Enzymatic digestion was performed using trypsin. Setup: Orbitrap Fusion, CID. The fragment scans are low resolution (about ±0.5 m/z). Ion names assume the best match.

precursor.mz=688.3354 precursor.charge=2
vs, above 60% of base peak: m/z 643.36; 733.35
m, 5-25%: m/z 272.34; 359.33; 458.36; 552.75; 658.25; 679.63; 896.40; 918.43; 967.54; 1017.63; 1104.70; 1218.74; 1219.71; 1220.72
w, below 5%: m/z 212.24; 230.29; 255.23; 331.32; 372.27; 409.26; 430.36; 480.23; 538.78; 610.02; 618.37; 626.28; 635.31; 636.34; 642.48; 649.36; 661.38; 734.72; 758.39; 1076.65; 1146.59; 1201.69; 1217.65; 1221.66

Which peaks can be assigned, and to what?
{"y2 +PR": 272.34, "y3 +H": 409.26, "y4 +A": 480.23, "y5 +Y": 643.36, "y6 +D": 758.39, "y7 +C[+57.0215]": 918.43, "y8 +V": 1017.63, "b1 +[+229.1629]-E": 359.33, "b2 +V": 458.36, "b3 +C[+57.0215]": 618.37, "b4 +D": 733.35, "b5 +Y": 896.40, "b6 +A": 967.54, "b7 +H": 1104.70, "b8 +P": 1201.69, "y2-NH3": 255.23, "y5-NH3": 626.28, "a1": 331.32, "a2": 430.36, "a7": 1076.65, "parent-H2O++": 679.63}

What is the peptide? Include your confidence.
1. [+229.1629]-EVC[+57.0215]DYAHPR (prob. 0.99)

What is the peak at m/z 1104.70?
m/z 1104.70 corresponds to b7, i.e. the first 7 residues (EVCDYAH), charge 1+.

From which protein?
fructose-bisphosphate aldolase (FBA, A0SNW9), residues 120 to 128.